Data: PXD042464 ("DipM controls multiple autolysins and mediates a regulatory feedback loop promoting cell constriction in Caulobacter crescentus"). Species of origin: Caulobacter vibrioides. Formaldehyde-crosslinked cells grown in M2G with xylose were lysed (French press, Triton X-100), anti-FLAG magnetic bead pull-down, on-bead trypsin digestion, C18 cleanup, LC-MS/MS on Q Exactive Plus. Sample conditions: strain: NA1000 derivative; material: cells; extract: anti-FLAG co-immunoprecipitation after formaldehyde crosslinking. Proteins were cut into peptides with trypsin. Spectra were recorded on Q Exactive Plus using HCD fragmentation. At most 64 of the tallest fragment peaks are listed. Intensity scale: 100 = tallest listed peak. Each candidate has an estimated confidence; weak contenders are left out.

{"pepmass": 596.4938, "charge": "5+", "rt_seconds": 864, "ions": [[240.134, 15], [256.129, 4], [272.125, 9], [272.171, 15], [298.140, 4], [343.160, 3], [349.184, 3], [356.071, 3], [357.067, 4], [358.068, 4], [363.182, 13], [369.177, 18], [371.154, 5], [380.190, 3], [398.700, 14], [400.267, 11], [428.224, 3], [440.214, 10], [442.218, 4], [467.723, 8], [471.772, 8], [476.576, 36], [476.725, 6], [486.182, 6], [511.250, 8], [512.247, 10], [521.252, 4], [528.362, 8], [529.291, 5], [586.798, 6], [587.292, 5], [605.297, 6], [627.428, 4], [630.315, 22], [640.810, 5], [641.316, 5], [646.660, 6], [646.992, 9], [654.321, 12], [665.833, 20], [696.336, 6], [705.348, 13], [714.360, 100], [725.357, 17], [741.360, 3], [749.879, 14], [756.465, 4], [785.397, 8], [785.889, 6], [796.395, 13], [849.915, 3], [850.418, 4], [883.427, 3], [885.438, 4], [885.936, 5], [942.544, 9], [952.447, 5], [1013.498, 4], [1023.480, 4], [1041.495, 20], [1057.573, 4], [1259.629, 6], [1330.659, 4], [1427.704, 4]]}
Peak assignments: y2 +PR 272.17 | y3 +K 400.27 | y4 +K 528.36 | y5 +V 627.43 | y8 +GEE 942.54 | y8++ 471.77 | y9 +D 1057.57 | y9++ 529.29 | y10++ +D 586.80 | y11 +S 1259.63 | y11++ 630.32 | y12 +A 1330.66 | y12++ 665.83 | y13 +P 1427.70 | y13++ 714.36 | y13+++ 476.58 | y14++ +A 749.88 | y15++ +A 785.40 | y16++ +E 849.92 | y17++ +A 885.44 | y19+++ +PA 646.66 | b4 428.22 | b6 +PE 654.32 | b7 +A 725.36 | b7++ 363.18 | b8 +A 796.40 | b8++ 398.70 | b9 +S 883.43 | b9++ 442.22 | b11 +SA 1041.50 | b11++ 521.25 | b13++ +PA 605.30 | b14++ +A 640.81 | y14-NH3++ 741.36 | b10-H2O 952.45 | b10-H2O++ 476.73 | b11-H2O 1023.48 | b11-H2O++ 512.25 | b15-H2O++ 696.34 | a11 1013.50 | int APA 240.13 | int SAP 256.13 | int EAA 272.13 | int APE 298.14 | int SSAP 343.16 | int APEA 369.18 | int PASD 371.15 | int PAAEA 440.21 | int PASDD 486.18 | int PAAEAA 511.25 | b14++ isotope 641.32 | y19+++ isotope 646.99 | y16++ isotope 850.42 | y17++ isotope 885.94
Leading candidate: AERAPEAASSAPAAEAAPASDDGEEVKKPR 0.99
Mods: none; Chemical formula: C123H200N38O48; Backbone bonds with an ion: 20 of 29; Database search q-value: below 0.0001; Taxon: Caulobacter vibrioides; Neutral mass: 2977.433 Da; Stretches of unproven order: A1-A4, P5-E6, S10-A11, P12-A13, G23-E25, P29-R30